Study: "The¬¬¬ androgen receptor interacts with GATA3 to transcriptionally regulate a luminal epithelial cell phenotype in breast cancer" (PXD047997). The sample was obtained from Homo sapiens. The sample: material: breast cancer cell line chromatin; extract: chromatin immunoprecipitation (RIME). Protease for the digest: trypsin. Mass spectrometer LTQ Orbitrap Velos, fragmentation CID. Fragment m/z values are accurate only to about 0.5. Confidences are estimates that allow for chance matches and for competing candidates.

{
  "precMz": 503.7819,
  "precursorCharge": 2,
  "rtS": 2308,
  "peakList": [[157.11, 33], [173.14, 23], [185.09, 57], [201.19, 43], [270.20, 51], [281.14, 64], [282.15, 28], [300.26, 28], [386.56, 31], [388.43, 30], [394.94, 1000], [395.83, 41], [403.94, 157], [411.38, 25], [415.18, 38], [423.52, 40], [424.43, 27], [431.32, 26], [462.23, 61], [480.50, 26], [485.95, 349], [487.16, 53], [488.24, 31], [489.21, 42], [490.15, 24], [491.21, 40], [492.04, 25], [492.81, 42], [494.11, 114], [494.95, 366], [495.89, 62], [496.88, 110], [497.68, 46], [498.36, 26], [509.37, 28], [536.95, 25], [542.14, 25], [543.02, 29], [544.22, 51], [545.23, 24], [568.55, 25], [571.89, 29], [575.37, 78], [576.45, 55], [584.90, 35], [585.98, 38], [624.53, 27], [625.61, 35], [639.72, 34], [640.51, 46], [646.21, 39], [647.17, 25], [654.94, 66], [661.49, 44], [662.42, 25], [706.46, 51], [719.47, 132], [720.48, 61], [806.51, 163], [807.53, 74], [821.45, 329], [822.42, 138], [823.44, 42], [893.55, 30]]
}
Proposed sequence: ISSPLFNTK, probability 60% or none of these, probability 40%
Fragment assignments:
a2	173.14
b2	201.19
b3-H2O	270.20
y7-H2O^2	394.94
y7^2	403.94
y4-H2O	491.21
prec-H2O^2	494.95
b5	498.36
y4	509.37
y6	719.47
y6 iso1	720.48
y7	806.51
y7 iso1	807.53
y8	893.55